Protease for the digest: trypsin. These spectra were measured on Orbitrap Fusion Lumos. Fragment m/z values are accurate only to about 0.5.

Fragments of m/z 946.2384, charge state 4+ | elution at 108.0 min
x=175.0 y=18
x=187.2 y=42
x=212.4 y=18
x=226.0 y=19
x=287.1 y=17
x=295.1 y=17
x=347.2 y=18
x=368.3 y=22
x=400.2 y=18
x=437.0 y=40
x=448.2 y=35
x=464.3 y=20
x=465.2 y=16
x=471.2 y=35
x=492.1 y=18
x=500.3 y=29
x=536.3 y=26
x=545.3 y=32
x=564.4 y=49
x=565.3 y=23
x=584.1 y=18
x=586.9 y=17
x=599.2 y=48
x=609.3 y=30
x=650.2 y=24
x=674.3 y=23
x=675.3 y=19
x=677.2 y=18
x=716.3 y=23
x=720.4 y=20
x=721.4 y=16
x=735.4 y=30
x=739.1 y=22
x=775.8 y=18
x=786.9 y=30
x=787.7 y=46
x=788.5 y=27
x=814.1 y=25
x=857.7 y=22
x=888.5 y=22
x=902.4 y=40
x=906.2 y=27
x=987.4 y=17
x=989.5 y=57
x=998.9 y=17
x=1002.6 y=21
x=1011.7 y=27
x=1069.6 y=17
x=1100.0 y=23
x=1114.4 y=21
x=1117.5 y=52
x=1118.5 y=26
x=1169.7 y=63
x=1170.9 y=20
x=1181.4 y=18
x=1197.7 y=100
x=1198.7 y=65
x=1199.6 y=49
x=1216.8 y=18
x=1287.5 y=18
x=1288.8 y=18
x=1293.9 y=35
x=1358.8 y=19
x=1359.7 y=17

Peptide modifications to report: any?
No modification to report.

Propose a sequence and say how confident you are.
- SRLNQPSQSAQPPGVNVPNPQGGIAAVQSDLEQNQR | 0.99

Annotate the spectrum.
175.0 y1, 226.0 b2-18, 400.2 y3-17, 471.2 b4, 545.3 y4, 599.2 b5, 674.3 y5, 787.7 y6, 788.5 y6 13C, 902.4 y7, 906.2 y17^2, 989.5 y8, 1002.6 y19-18^2, 1011.7 y19^2, 1069.6 b10, 1117.5 y9, 1118.5 y9 13C, 1197.7 b11, 1198.7 b11 13C, 1216.8 y10, 1287.5 y11, 1358.8 y12, 1359.7 y12 13C

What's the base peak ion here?
mz=1197.7; ion=b11; description=the first 11 residues (SRLNQPSQSAQ), charge 1+